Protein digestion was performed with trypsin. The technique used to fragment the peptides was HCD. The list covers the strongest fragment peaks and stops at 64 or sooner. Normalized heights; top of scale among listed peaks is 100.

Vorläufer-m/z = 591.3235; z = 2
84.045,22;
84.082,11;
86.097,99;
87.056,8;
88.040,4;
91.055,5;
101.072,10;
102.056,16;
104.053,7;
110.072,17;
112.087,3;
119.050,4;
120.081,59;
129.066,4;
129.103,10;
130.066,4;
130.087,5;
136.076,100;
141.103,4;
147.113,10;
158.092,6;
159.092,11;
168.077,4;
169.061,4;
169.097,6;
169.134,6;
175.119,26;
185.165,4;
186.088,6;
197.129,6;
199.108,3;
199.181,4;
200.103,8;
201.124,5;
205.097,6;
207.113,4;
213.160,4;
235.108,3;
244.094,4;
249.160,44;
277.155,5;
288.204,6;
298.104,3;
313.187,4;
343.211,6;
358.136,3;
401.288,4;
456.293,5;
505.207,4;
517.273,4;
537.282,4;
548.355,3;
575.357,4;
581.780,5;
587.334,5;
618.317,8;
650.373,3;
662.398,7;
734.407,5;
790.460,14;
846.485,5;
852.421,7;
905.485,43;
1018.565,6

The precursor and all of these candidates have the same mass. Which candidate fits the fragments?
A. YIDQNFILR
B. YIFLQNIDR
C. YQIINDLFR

Which one? A, YIDQNFILR.

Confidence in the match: very strong, 99%
Fragment assignments: 84.045 Q-NH3 immonium; 86.097 L/I immonium; 87.056 N immonium; 88.040 D immonium; 101.072 Q immonium; 112.087 R-NH3 immonium; 120.081 F immonium; 136.076 Y immonium; 158.092 y1-NH3; 175.119 y1; 244.094 internal-DQ; 249.160 a2; 277.155 b2; 288.204 y2; 358.136 internal-DQN; 401.288 y3; 505.207 internal-DQNF; 548.355 y4; 662.398 y5; 790.460 y6; 905.485 y7; 1018.565 y8